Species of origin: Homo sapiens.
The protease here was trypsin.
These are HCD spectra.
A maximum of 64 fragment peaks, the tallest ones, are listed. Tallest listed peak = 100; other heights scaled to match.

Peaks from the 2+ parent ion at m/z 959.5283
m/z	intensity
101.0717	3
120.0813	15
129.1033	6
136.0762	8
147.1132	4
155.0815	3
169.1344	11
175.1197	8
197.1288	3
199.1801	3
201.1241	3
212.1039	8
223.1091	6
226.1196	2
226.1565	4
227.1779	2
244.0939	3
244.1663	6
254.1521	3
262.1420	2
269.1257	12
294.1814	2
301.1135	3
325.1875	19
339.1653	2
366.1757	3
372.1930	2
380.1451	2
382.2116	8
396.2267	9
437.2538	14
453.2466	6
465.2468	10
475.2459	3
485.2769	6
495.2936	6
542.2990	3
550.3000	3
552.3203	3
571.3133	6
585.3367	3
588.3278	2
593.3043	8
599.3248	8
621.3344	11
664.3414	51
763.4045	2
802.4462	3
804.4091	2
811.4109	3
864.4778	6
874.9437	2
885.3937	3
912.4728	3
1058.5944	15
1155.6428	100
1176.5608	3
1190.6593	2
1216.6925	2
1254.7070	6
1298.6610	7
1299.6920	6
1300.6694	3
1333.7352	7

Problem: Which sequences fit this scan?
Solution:
1. (carb)-PAGPVQAVPPPPPVPTEPK, probability 99%

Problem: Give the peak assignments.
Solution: imm(Q) (101.0717) | y1-H2O (129.1033) | y1 (147.1132) | int GP (155.0815) | int PV-CO (169.1344) | int PV (197.1288) | b2 (212.1039) | int AGP (226.1196) | y2-H2O (226.1565) | y2 (244.1663) | int GPV (254.1521) | b3 (269.1257) | int VPP (294.1814) | int PVQ (325.1875) | b4 (366.1757) | int GPVQ (382.2116) | int PVQA (396.2267) | a5 (437.2538) | b5 (465.2468) | int PVQAV (495.2936) | y5 (571.3133) | int PPPPPV (585.3367) | b6 (593.3043) | b7 (664.3414) | b8 (763.4045) | y8 (864.4778) | y10 (1058.5944) | y11 (1155.6428) | y12 (1254.7070)

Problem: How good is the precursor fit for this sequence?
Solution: Computed m/z 959.5253, giving +3.2 ppm error.